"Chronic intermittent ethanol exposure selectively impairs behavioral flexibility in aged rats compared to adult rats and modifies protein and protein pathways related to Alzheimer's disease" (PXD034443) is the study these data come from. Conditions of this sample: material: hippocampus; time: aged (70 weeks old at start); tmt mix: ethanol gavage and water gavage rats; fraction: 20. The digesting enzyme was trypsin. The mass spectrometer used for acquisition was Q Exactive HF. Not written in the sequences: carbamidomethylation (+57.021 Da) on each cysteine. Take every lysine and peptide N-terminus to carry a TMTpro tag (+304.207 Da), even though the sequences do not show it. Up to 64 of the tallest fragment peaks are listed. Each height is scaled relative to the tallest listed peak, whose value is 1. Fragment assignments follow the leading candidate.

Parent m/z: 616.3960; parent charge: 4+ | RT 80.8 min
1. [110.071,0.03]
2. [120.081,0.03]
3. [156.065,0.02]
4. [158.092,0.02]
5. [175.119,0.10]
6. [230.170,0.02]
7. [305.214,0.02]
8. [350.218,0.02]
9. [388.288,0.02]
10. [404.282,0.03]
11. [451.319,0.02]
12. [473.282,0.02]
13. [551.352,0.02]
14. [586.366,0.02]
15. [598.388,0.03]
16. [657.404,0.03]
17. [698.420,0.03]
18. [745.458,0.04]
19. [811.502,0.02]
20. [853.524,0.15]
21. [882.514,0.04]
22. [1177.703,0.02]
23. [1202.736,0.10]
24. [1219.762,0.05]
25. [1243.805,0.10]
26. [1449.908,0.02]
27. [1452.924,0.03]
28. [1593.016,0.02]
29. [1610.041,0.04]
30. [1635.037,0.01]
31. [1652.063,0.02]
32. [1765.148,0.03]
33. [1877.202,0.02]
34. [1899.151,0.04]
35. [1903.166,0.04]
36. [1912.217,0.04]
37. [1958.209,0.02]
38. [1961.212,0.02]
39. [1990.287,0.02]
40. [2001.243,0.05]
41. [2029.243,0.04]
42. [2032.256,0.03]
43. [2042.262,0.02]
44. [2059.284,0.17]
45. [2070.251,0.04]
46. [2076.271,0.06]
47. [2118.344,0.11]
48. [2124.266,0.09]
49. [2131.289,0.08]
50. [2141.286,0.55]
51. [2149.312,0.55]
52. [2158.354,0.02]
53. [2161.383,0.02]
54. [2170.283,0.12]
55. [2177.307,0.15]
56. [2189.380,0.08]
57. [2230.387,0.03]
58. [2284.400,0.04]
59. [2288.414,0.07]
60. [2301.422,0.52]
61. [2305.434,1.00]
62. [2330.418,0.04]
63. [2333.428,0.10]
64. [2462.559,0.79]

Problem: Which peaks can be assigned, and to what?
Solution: 120.081 is immonium F; 158.092 is y1-NH3; 175.119 is y1; 305.214 is tag ion; 404.282 is b1; 473.282 is y5; 551.352 is b2; 586.366 is y6; 657.404 is y7; 698.420 is b3; 811.502 is b4; 853.524 is y9; 1202.736 is y12-NH3; 1219.762 is y12; 1243.805 is b5; 1593.016 is b8-NH3; 1610.041 is b8; 1635.037 is y13-NH3; 1652.063 is y13; 1765.148 is y14; 1877.202 is b11; 1912.217 is y15; 1990.287 is b12; 2042.262 is y16-NH3; 2059.284 is y16; 2118.344 is b14; 2161.383 is a15; 2189.380 is b15; 2462.559 is prec

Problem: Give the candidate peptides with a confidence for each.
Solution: VFFLKPLRPVALAGAVR
Match confidence: high, 99%